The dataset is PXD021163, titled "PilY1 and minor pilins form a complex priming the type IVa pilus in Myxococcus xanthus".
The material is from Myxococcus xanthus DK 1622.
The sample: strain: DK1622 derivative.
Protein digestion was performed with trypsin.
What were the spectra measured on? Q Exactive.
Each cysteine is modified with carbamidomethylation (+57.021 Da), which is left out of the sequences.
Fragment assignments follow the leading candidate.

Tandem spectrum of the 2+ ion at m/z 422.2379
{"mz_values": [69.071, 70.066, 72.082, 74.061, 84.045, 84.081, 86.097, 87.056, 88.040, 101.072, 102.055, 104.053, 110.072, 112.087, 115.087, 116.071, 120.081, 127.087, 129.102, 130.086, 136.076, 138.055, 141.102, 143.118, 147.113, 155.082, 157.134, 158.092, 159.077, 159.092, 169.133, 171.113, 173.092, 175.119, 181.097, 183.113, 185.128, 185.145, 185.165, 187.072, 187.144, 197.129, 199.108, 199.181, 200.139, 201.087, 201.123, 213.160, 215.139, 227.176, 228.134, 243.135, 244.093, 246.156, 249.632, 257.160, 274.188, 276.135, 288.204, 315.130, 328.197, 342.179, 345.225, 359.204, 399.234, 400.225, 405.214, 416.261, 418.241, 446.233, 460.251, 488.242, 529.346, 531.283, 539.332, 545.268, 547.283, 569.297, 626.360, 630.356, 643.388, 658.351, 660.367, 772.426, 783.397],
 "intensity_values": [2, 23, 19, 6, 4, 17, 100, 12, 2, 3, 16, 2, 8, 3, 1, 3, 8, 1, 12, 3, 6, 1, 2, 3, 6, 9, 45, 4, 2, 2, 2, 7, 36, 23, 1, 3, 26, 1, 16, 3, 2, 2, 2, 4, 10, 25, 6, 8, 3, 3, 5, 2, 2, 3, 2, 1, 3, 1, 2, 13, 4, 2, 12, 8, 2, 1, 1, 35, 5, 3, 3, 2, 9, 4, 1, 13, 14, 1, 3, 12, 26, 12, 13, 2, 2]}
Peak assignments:
* 175.119 = y1 +R
* 288.204 = y2 +L
* 345.225 = y3 +G
* 416.261 = y4 +A
* 529.346 = y5 +I
* 643.388 = y6 +N
* 772.426 = y7 +E
* 201.087 = b2 +AE
* 315.130 = b3 +N
* 158.092 = y1-NH3
* 328.197 = y3-NH3
* 399.234 = y4-NH3
* 626.360 = y6-NH3
* 173.092 = a2
* 143.118 = internal-GL-CO
* 157.134 = internal-IA-CO
* 171.113 = internal-GL
* 185.128 = internal-IA
* 200.139 = internal-NI-CO
* 228.134 = internal-NI
* 244.093 = internal-EN
* 84.045 = imm(E-H2O)
* 86.097 = imm(L/I)
* 87.056 = imm(N)
* 102.055 = imm(E)
* 112.087 = imm(R-NH3)
Top hit: AENIAGLR
Confidence: almost certain, 99%
Formula: C35H62N12O12
Calculated mass: 842.4610 Da
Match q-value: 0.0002
Taxon: Myxococcus xanthus